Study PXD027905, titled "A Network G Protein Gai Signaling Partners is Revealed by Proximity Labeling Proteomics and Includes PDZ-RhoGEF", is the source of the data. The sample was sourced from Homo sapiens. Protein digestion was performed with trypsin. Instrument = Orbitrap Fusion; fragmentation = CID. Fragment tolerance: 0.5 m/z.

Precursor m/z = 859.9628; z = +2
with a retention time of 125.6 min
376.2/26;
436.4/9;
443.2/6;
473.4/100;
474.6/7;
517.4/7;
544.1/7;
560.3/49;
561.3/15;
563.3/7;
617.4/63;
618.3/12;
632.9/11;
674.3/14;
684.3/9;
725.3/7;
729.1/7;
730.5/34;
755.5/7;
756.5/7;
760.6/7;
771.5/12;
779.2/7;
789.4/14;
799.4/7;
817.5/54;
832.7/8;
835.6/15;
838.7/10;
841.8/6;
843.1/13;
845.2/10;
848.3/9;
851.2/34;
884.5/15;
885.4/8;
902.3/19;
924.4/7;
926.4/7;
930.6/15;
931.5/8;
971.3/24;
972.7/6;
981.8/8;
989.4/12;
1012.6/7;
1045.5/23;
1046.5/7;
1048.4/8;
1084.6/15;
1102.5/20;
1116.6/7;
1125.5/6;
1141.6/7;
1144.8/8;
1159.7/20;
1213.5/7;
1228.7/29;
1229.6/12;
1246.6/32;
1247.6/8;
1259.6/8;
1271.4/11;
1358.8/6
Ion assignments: y1 at 376.2 | y2 at 473.4 | y3 at 560.3 | y4 at 617.4 | y5 at 730.5 | y6 at 817.5 | y7 at 930.6 | y8 at 1045.5 | y9 at 1144.8 | y10 at 1259.6 | b6 at 674.3 | b7 at 789.4 | b8 at 902.3 | b9 at 989.4 | b10 at 1102.5 | b11 at 1159.7 | b12 at 1246.6 | b4-NH3 at 443.2 | b8-H2O at 884.5 | b10-H2O at 1084.6 | b11-H2O at 1141.6 | precursor-H2O++ at 851.2 | y2 isotope at 474.6 | y3 isotope at 561.3 | y4 isotope at 618.3 | y7 isotope at 931.5 | y8 isotope at 1046.5 | b12 isotope at 1247.6
Matches:
1. ISMQDVDLSLGSPK(tmt) (confident, 99%)
Formula: C71[13C]4H128N17[15N]O25S
Theoretical neutral mass: 1717.9123 Da
Share of listed intensity explained: 66%
Taxon: Homo sapiens
Neutral mass: 1717.911 Da
Order not fixed by the main ion series: I1-Q4